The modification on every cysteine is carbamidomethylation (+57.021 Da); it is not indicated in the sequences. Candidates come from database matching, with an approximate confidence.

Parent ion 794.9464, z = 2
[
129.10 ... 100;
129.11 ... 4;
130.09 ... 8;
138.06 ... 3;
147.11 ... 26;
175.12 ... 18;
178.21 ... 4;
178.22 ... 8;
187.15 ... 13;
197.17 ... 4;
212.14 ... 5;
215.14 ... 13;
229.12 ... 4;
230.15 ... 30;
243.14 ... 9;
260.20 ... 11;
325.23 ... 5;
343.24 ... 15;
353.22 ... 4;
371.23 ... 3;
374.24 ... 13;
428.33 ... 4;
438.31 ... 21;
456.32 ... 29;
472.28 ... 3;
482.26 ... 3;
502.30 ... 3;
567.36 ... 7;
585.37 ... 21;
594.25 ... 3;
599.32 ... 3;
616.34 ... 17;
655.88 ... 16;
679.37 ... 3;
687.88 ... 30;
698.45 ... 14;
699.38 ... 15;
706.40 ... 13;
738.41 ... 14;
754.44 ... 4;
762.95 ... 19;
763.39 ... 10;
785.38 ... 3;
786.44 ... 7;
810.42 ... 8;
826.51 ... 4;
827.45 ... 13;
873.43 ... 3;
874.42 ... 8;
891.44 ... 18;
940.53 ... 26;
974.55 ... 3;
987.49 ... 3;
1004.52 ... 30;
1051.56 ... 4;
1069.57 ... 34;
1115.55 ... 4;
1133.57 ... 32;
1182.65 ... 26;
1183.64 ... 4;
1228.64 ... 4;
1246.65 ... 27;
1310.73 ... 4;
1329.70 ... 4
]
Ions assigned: y1 +K at 147.11; y2 +I at 260.20; y3 +N at 374.24; y4 +Q at 502.30; y5 +N at 616.34; y6 +M[Oxidation] at 763.39; y7 +Q at 891.44; y8 +L at 1004.52; y9 +E at 1133.57; y10 +L at 1246.65; y11^2 +K at 687.88; y12^2 +T at 738.41; b2 +IT at 215.14; b3 +K at 343.24; b4 +L at 456.32; b5 +E at 585.37; b6 +L at 698.45; b7 +Q at 826.51; b11 at 1329.70; y1-H2O at 129.10; y1-NH3 at 130.09; y5-NH3 at 599.32; y6-CH4SO at 699.38; y7-CH4SO at 827.45; y7-NH3 at 874.42; y8-CH4SO at 940.53; y8-NH3 at 987.49; y9-H2O at 1115.55; y10-CH4SO at 1182.65; y10-H2O at 1228.64; y11-CH4SO^2 at 655.88; y11-NH3^2 at 679.37; y12-CH4SO^2 at 706.40; b3-H2O at 325.23; b4-H2O at 438.31; b5-H2O at 567.36; b9-H2O at 1069.57; a2 at 187.15; a4 at 428.33; precursor-CH4SO^2 at 762.95; precursor-NH3^2 at 786.44; internal-TK-H2O at 212.14; internal-TK at 230.15; internal-LE at 243.14; internal-KLE-H2O at 353.22; internal-KLE at 371.23; internal-TKLE at 472.28; y10-CH4SO iso1 at 1183.64
What it could be: {"ITKLELQM[Oxidation]NQNIK": "99%"}
Mods: oxidation on M8 | Formula: C68H121N19O22S | Calculated monoisotopic mass: 1587.8654 Da | Mass error: +8.1 ppm | Intensity explained: 90% | Backbone bonds with an ion: 12 of 12 | Measured neutral mass: 1587.878 Da

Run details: Tandem mass spectra were obtained on Orbitrap Fusion ETD by means of HCD fragmentation. These are synthetic peptides, not a digest.